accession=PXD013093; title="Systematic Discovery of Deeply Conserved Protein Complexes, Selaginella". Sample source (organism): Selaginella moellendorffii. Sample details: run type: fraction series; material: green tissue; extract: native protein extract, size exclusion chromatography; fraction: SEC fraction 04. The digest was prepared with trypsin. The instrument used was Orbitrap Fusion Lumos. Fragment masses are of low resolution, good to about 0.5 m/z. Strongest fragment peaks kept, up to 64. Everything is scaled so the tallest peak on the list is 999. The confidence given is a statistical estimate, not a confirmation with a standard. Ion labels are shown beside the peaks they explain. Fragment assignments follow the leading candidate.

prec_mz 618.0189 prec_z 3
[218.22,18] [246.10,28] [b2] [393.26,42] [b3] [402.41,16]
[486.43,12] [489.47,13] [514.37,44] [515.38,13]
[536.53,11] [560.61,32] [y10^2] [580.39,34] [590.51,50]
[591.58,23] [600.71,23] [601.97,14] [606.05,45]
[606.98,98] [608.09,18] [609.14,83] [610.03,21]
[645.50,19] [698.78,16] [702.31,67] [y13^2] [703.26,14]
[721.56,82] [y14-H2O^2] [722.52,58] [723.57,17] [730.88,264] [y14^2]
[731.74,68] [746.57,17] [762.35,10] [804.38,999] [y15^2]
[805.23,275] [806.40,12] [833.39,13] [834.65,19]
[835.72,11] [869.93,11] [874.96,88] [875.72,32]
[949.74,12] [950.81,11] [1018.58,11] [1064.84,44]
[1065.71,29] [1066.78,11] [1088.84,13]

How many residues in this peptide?
17 amino acid residues.

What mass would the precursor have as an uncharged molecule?
The calculation (m/z − 1.00728) × 3 returns 1851.035 Da.

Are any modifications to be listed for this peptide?
No, there is none to report.

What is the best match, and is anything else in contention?
NMFGPSVPKPIDILVPK
Reliability: 99%

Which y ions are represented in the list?
y10, y13, y14 and y15.